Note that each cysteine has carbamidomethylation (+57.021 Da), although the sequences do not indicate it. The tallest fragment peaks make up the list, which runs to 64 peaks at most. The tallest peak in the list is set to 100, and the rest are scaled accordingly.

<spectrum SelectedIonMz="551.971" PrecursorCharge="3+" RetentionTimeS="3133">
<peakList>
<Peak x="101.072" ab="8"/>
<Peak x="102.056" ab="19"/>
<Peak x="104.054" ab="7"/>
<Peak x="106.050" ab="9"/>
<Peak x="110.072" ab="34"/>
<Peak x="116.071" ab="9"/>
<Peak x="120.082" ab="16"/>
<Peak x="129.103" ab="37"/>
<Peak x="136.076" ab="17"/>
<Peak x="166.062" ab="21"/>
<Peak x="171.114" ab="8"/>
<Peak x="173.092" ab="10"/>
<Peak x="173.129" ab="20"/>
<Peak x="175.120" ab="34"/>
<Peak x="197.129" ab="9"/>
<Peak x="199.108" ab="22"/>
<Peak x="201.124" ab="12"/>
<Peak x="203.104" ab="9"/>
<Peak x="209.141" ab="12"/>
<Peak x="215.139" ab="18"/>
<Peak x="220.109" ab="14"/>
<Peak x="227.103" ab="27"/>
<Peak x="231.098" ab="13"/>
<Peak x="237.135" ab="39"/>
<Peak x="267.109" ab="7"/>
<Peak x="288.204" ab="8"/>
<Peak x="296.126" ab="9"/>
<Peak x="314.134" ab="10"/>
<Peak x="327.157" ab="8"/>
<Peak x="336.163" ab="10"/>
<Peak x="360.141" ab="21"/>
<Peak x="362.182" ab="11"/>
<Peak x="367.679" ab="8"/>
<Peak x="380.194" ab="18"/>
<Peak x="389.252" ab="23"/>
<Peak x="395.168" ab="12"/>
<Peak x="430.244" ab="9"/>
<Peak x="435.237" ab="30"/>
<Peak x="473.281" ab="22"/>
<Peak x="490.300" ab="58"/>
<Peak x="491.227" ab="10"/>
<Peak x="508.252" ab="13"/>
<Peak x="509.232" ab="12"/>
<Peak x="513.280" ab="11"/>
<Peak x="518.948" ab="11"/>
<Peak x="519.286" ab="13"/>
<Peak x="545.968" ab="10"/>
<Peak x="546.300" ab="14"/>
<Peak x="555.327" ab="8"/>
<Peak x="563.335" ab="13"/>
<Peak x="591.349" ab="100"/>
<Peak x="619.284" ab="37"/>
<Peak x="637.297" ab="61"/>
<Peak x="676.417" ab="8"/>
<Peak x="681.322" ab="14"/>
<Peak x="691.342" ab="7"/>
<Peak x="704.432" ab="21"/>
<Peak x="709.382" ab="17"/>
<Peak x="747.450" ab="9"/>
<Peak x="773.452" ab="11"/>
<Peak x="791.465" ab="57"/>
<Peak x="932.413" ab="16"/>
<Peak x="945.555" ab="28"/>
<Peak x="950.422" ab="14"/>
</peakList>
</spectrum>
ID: VHTEEIPTALKPYR
Reliability: firm
Other possibilities: none close
Modified residues: none
Molecular formula: C75H120N20O22
Share of listed intensity explained: 28%
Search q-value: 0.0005
Specificity: one end was not made by the enzyme
What each peak is:
imm(E)	102.056
imm(H)	110.072
imm(Y)	136.076
y1	175.120
a2	209.141
b2	237.135
internal-TEE	360.141
y3	435.237
y8^2	473.281
y13^3	518.948
y13^3+i	519.286
parent-H2O^3	545.968
parent-H2O^3+i	546.300
y4	563.335
y5	676.417
b6-H2O	691.342
y6	747.450
y8	945.555

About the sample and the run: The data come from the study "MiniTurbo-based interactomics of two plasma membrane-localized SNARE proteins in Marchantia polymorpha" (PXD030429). Organism: Marchantia polymorpha. Proteins were digested with trypsin. The instrument was Q Exactive, and the fragmentation method was HCD.